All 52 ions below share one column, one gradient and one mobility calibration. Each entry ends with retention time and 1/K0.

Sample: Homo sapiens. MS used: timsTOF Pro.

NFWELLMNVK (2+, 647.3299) RT 97.3 min; 1/K0 = 0.962
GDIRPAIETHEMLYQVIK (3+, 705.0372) RT 61.8 min; 1/K0 = 0.985
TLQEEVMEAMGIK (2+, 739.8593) RT 85.3 min; 1/K0 = 1.025
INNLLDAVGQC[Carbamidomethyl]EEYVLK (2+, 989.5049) RT 82.3 min; 1/K0 = 1.216
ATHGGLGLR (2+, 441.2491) RT 14.7 min; 1/K0 = 0.815
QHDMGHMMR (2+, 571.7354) RT 12.1 min; 1/K0 = 0.888
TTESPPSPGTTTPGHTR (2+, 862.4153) RT 22.7 min; 1/K0 = 1.063
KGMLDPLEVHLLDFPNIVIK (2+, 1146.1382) RT 98.4 min; 1/K0 = 1.322
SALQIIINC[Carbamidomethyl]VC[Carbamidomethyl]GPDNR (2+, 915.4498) RT 78.6 min; 1/K0 = 1.127
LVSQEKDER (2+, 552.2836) RT 1.1 min; 1/K0 = 0.887
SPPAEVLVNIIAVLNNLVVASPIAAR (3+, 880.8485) RT 114.9 min; 1/K0 = 1.100
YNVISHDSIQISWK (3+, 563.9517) RT 59.0 min; 1/K0 = 0.825
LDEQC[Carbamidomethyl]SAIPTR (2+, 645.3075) RT 33.1 min; 1/K0 = 0.941
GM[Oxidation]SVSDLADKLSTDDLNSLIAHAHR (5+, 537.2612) RT 72.5 min; 1/K0 = 0.815
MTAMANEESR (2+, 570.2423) RT 20.2 min; 1/K0 = 0.890
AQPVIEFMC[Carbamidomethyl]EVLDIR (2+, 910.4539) RT 107.0 min; 1/K0 = 1.133
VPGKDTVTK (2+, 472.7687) RT 10.0 min; 1/K0 = 0.807
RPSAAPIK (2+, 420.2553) RT 4.7 min; 1/K0 = 0.836
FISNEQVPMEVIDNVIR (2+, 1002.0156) RT 90.8 min; 1/K0 = 1.156
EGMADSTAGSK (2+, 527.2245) RT 9.2 min; 1/K0 = 0.839
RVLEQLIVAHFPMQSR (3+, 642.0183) RT 63.6 min; 1/K0 = 0.922
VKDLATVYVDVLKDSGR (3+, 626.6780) RT 58.2 min; 1/K0 = 0.927
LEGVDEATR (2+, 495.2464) RT 26.6 min; 1/K0 = 0.833
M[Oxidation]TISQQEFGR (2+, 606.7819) RT 31.3 min; 1/K0 = 0.901
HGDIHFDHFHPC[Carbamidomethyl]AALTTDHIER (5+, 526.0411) RT 44.5 min; 1/K0 = 0.865
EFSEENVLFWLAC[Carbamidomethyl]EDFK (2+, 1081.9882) RT 105.5 min; 1/K0 = 1.214
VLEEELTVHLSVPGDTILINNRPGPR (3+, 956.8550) RT 76.8 min; 1/K0 = 1.163
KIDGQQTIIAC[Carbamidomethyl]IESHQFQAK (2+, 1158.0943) RT 58.9 min; 1/K0 = 1.251
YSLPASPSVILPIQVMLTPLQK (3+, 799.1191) RT 108.1 min; 1/K0 = 0.941
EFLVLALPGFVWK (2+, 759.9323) RT 107.3 min; 1/K0 = 1.045
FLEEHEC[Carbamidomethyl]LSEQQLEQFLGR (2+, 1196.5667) RT 76.9 min; 1/K0 = 1.291
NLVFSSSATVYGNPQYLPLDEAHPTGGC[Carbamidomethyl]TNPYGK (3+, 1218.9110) RT 75.5 min; 1/K0 = 1.124
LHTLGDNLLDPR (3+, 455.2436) RT 50.6 min; 1/K0 = 0.775
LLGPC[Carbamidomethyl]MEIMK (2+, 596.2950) RT 60.7 min; 1/K0 = 0.925
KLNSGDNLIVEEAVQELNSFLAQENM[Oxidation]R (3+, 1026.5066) RT 106.6 min; 1/K0 = 1.057
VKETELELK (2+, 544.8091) RT 27.9 min; 1/K0 = 0.883
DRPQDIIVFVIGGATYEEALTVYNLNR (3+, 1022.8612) RT 109.8 min; 1/K0 = 1.052
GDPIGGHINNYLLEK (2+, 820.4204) RT 53.6 min; 1/K0 = 1.074
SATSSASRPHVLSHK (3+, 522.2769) RT 9.0 min; 1/K0 = 0.800
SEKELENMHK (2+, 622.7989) RT 11.1 min; 1/K0 = 0.923
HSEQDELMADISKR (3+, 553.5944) RT 40.3 min; 1/K0 = 0.851
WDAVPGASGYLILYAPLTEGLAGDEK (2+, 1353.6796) RT 104.6 min; 1/K0 = 1.354
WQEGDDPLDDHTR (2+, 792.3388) RT 38.5 min; 1/K0 = 1.024
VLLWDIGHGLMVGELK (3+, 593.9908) RT 92.1 min; 1/K0 = 0.890
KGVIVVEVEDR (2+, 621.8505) RT 37.0 min; 1/K0 = 0.929
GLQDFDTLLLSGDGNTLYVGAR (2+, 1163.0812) RT 95.8 min; 1/K0 = 1.294
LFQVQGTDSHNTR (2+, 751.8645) RT 28.0 min; 1/K0 = 1.052
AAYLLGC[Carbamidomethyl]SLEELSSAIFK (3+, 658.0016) RT 106.6 min; 1/K0 = 0.916
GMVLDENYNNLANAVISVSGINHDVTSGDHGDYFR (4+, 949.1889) RT 91.1 min; 1/K0 = 1.087
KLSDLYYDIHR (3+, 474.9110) RT 44.9 min; 1/K0 = 0.795
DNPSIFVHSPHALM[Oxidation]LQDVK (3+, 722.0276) RT 58.3 min; 1/K0 = 0.957
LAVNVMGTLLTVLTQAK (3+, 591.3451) RT 109.3 min; 1/K0 = 0.917